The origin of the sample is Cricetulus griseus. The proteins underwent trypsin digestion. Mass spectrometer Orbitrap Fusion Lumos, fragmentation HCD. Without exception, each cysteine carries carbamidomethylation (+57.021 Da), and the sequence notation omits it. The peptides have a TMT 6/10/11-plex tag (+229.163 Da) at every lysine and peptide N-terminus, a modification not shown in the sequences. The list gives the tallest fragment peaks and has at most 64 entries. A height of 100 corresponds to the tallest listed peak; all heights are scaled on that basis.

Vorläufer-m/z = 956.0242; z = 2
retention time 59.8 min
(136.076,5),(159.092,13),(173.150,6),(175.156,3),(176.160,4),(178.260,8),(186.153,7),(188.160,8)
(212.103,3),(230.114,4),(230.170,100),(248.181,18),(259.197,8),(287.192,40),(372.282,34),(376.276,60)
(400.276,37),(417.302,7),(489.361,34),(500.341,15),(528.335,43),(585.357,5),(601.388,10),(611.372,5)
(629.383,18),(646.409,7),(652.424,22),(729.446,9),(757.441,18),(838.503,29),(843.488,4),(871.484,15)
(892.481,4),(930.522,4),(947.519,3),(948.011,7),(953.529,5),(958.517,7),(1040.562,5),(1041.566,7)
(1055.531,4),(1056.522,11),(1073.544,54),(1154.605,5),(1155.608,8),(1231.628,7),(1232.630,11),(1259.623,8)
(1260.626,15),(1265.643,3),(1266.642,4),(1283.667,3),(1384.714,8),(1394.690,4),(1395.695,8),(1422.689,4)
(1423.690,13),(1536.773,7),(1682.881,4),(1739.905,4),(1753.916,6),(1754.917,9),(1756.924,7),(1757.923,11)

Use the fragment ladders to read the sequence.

The precursor, m/z 956.0242 with charge state 2+, has neutral mass 1910.034 Da.

y ions in order from the C-terminus, measured from water plus a proton (19.018):
y1 376.276: +357.258 = K(+229.16)
y2 489.361: +113.085 = L/I
y3 652.424: +163.063 = Y
y4 838.503: +186.079 = W
y5 953.529: +115.026 = D
y6 1040.562: +87.033 = S
y7 1154.605: +114.043 = N
Last y ion to MH+: 756.44 = an unassigned stretch

b ions read from the N-terminal end; the starting point is a proton (1.007):
b1 287.192: +286.185 = G with the terminal +229.16
b2 400.276: +113.084 = L/I
b3 528.335: +128.059 = Q
b4 629.383: +101.048 = T
b5 757.441: +128.058 = Q
b6 871.484: +114.043 = N
b7 958.517: +87.033 = S
b8 1073.544: +115.027 = D
b9 1259.623: +186.079 = W
b10 1422.689: +163.066 = Y
Remainder from the last b ion to MH+ minus water: 470.34 = a mass that would fit K(+229.16) + L/I

The matching sequence is GLQTQNSDWYLK, which has a calculated mass of 1910.030 Da. The masses do not tell L from I, so that choice is not read from the ladders.

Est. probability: 99%
Peak identities: 136.076 Imm-Y | 159.092 Imm-W | 212.103 internal QT-H2O | 230.114 internal QT | 230.170 cleaved tag | 259.197 a1 | 287.192 b1 | 372.282 a2 | 376.276 y1 | 400.276 b2 | 489.361 y2 | 500.341 a3 | 528.335 b3 | 601.388 a4 | 611.372 b4-H2O | 629.383 b4 | 652.424 y3 | 729.446 a5 | 757.441 b5 | 838.503 y4 | 843.488 a6 | 871.484 b6 | 930.522 a7 | 947.519 precursor-NH3^2 | 953.529 y5 | 958.517 b7 | 1040.562 y6 | 1055.531 b8-H2O | 1056.522 b8-NH3 | 1073.544 b8 | 1154.605 y7 | 1231.628 a9 | 1259.623 b9 | 1265.643 y8-NH3 | 1266.642 y8-NH3 13C | 1394.690 a10 | 1422.689 b10